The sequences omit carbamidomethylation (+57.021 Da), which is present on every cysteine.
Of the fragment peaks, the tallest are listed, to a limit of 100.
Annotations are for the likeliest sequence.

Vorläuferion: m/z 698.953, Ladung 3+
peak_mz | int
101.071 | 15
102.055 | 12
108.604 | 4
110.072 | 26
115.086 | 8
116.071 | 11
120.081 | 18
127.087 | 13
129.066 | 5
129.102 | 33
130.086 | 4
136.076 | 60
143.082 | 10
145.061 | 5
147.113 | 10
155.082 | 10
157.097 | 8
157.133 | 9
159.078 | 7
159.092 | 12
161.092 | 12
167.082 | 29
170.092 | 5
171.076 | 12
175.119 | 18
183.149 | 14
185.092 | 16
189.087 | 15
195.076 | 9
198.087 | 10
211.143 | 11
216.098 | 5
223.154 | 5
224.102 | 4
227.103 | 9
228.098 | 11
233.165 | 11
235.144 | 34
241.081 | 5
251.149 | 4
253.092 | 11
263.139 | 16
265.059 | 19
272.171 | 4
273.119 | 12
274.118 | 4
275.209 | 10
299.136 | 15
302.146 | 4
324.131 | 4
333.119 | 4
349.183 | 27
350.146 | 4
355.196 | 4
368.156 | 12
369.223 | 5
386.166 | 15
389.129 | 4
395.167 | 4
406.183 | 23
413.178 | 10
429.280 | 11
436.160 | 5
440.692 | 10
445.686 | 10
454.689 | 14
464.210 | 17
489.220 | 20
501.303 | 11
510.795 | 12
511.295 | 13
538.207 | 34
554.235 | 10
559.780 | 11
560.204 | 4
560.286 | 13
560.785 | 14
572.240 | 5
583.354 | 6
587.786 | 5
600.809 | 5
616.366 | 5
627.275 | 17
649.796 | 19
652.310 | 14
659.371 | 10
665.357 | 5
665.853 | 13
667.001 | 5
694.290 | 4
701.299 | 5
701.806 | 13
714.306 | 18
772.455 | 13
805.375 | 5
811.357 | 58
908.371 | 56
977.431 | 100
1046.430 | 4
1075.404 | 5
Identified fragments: y1 at 175.119 | y3 at 349.183 | y4 at 464.210 | y5 at 627.275 | y6 at 714.306 | y7 at 811.357 | y7^2 at 406.183 | y9 at 1075.404 | y9^2 at 538.207 | b3 at 216.098 | y8-H3PO4^2 at 440.692 | y9-H3PO4 at 977.431 | y9-H3PO4^2 at 489.220 | b3-H2O at 198.087 | b4-H2O at 299.136 | b5-H2O at 386.166 | SGQ internal at 273.119 | imm(Q) at 101.071 | imm(Y) at 136.076 | imm(W) at 159.092
Peptide: GGTTSWGTSGQPS[+79.9663]PSYDSSR
Assignment confidence: 90%
Lower-ranked matches: none found
Modified residues: phosphorylation on S13
Theoretical neutral mass: 2093.8328 Da
Intensity explained: 37%
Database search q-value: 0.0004
Protein match: Transcription factor 12 (TCF12, Q99081)
Organism: Homo sapiens
Residues whose order the peaks leave open: G1-T3, T4-Q11, P12-S13

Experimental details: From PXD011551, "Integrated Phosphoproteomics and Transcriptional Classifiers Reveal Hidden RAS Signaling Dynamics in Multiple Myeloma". The sample was obtained from Homo sapiens. Sample details: health: multiple myeloma; strain: AMO-1; extract: phosphopeptide enrichment (Fe3+-IMAC). The proteins had been digested by trypsin. Instrument: Q Exactive Plus (fragmentation by HCD).